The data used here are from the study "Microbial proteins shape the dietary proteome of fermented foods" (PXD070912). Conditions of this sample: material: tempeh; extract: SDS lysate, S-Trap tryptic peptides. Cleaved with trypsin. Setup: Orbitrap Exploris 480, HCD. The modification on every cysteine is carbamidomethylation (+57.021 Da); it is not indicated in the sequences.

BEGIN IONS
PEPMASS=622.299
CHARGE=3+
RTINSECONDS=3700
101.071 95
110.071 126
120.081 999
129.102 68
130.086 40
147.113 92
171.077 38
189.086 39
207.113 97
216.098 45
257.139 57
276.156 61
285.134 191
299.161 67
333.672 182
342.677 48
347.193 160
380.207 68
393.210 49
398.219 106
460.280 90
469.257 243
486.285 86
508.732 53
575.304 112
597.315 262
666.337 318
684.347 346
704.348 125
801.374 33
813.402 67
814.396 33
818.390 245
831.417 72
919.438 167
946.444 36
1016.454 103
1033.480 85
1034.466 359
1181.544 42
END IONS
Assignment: HFLAQSFN[Deamidated]TNEDIAEK
P(correct): 95%
Mods: deamidation on N8
Measured neutral mass: 1863.875 Da
Stretches of unproven order: H1-F2
Peak assignments:
y1	147.113
y2	276.156
y3	347.193
y4	460.280
y5	575.304
y6	704.348
y7	818.390
y8	919.438
y9	1034.466
y10	1181.544
b2	285.134
b3	398.219
b4	469.257
b5	597.315
b5^2	299.161
b6	684.347
b6^2	342.677
b7	831.417
b8	946.444
y1-H2O	129.102
y1-NH3	130.086
y9-H2O	1016.454
y9-H2O^2	508.732
b3-H2O	380.207
b6-H2O	666.337
b6-H2O^2	333.672
b7-H2O	813.402
b7-NH3	814.396
a2	257.139
internal QS	216.098
Imm-Q	101.071
Imm-H	110.071
Imm-F	120.081